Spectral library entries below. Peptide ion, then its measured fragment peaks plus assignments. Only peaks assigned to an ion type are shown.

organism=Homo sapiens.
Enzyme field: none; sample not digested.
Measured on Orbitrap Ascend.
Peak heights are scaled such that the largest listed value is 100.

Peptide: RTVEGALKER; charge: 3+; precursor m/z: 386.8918
peak 1158.66 100 prec
peak 432.26 45 y3
peak 543.29 43 b5
peak 614.33 33 b6
peak 545.34 30 y4
peak 175.12 26 y1
peak 586.33 24 a6
peak 304.16 14 y2
peak 357.23 13 b3
peak 486.27 12 b4
peak 173.13 11 TV-CO internal
peak 673.40 9 y6
peak 273.17 8 y4 2+
peak 183.11 8 TV-H2O internal
peak 337.20 8 y6 2+
peak 208.12 7 y3-NH3 2+
peak 727.41 7 b7
peak 699.42 6 a7
peak 201.12 6 TV internal
peak 286.15 6 y2-H2O
peak 616.38 5 y5
peak 258.16 4 b2
peak 381.22 4 prec-NH3 3+
peak 329.23 4 a3
peak 515.30 4 a5
peak 308.69 3 y5 2+
peak 458.27 3 a4
peak 528.31 3 y4-NH3
peak 415.23 2 y3-NH3
peak 112.09 2 R-NH3 immonium
peak 802.44 2 y7
Est. probability: 99%

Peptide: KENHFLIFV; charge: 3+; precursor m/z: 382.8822
peak 120.08 100 F immonium
peak 769.40 69 b6
peak 741.40 28 a6
peak 509.25 24 b4
peak 656.32 23 b5
peak 882.48 15 b7
peak 328.66 10 b5 2+
peak 265.16 6 y2
peak 512.26 5 NHFL internal
peak 752.38 4 b6-NH3
peak 854.49 4 a7
peak 492.22 4 b4-NH3
peak 639.29 3 b5-NH3
peak 441.74 3 b7 2+
peak 399.18 2 NHF internal
peak 528.22 2 ENHF internal
peak 628.32 2 a5
Est. probability: 99%

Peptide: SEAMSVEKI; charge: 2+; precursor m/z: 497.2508
peak 777.42 100 y7
peak 189.09 62 a2
peak 217.08 51 b2
peak 575.34 33 y5
peak 288.12 31 b3
peak 706.38 30 y6
peak 260.20 14 y2
peak 759.41 7 y7-H2O
peak 371.23 7 y3-H2O
Est. probability: 99%

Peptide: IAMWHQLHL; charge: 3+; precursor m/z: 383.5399
peak 833.45 100 y6
peak 647.36 82 y5
peak 159.09 56 W immonium
peak 110.07 51 H immonium
peak 1035.52 42 y8
peak 269.16 37 y2
peak 816.42 33 y6-NH3
peak 964.48 25 y7
peak 324.15 17 WH internal
peak 767.37 16 b6
peak 379.21 15 HQL internal
peak 510.30 15 y4
peak 452.20 14 WHQ internal
peak 157.13 13 a2
peak 266.13 12 HQ internal
peak 251.15 10 y2-H2O
peak 492.29 9 y4-H2O
peak 565.29 9 WHQL internal
peak 493.28 8 y4-NH3
peak 739.37 6 a6
peak 132.10 6 y1
peak 526.22 6 AMWH internal
Est. probability: 99%

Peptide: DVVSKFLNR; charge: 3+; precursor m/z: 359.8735
peak 549.31 100 y4
peak 187.11 88 a2
peak 677.41 32 y5
peak 764.44 24 y6
peak 402.25 23 y3
peak 660.38 10 y5-NH3
peak 863.51 9 y7
peak 175.12 8 y1
peak 272.14 7 y2-NH3
peak 289.16 6 y2
peak 532.29 4 y4-NH3
peak 120.08 4 F immonium
peak 385.22 2 y3-NH3
peak 363.20 2 SKF internal
Est. probability: 99%